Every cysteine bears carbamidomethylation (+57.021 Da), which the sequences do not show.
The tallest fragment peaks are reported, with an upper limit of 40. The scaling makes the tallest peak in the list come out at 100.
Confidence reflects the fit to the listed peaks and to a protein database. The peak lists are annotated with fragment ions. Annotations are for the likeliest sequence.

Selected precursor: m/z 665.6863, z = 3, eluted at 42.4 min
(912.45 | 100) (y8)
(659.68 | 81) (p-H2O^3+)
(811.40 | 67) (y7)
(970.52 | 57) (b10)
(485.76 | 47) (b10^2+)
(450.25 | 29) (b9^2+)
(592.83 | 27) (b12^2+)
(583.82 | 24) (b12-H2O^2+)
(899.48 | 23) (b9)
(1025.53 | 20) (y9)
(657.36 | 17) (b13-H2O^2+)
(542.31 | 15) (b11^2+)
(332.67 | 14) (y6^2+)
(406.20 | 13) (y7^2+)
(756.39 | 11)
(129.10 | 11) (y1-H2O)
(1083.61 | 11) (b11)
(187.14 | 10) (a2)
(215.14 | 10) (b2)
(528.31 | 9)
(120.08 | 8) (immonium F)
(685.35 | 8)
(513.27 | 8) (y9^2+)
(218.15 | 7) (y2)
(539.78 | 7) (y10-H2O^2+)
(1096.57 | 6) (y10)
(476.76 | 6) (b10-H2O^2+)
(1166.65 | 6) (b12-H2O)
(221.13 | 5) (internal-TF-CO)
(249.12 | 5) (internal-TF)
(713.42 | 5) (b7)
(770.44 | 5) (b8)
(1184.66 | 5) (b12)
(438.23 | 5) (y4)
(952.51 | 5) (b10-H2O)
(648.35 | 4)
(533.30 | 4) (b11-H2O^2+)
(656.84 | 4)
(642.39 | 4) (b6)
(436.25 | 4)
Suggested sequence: TIKLADAGEALTFPEGYAK (99%)
Modifications: none
Elemental formula: C91H143N21O29
Precursor mass error: +0.5 ppm
Matched intensity: 94%
Bond coverage: 11 of 18
Measured neutral mass: 1994.037 Da
Order taken from the database: T1-I2, K3-D6, P14-E15, G16-Y17, A18-K19

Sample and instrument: Experimental condition: run type: standard. Ions fragmented via HCD. These are synthetic peptides, not a digest.